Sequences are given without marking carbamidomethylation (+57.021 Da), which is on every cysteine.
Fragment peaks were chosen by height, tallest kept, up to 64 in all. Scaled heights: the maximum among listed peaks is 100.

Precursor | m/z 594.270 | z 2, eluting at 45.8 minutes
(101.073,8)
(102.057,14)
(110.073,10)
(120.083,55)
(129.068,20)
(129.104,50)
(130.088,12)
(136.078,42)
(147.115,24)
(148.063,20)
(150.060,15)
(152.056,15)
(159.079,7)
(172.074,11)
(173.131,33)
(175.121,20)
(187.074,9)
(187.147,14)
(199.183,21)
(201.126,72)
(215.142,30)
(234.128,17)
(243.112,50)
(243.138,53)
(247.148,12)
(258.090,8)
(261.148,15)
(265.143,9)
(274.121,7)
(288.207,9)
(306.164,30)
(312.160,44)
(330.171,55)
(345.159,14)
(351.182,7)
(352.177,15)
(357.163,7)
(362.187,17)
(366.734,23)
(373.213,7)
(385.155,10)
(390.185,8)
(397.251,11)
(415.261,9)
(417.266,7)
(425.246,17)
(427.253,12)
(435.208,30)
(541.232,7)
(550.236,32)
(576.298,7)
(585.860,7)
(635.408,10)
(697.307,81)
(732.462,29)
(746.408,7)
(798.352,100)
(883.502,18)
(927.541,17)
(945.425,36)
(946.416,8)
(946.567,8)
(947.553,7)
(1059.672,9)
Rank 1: AGNFTFDEMR - 99%
Mods: none
Molecular formula: C51H74N14O17S
Theoretical neutral mass: 1186.5077 Da
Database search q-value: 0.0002
Order not fixed by the main ion series: A1-G2
What each peak is: 175.121 -> y1; 306.164 -> y2; 435.208 -> y3; 550.236 -> y4; 697.307 -> y5; 798.352 -> y6; 945.425 -> y7; 129.068 -> b2; 243.112 -> b3; 390.185 -> b4; 101.073 -> a2; 362.187 -> a4; 102.057 -> immonium E; 120.083 -> immonium F

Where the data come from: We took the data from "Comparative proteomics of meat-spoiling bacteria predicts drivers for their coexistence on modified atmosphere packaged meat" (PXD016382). Sample details: material: bacterial cells; medium: meat simulation medium; time: exponential growth phase. Proteolytic enzyme: trypsin. The instrument in this experiment was Q Exactive HF-X; ions were fragmented by HCD.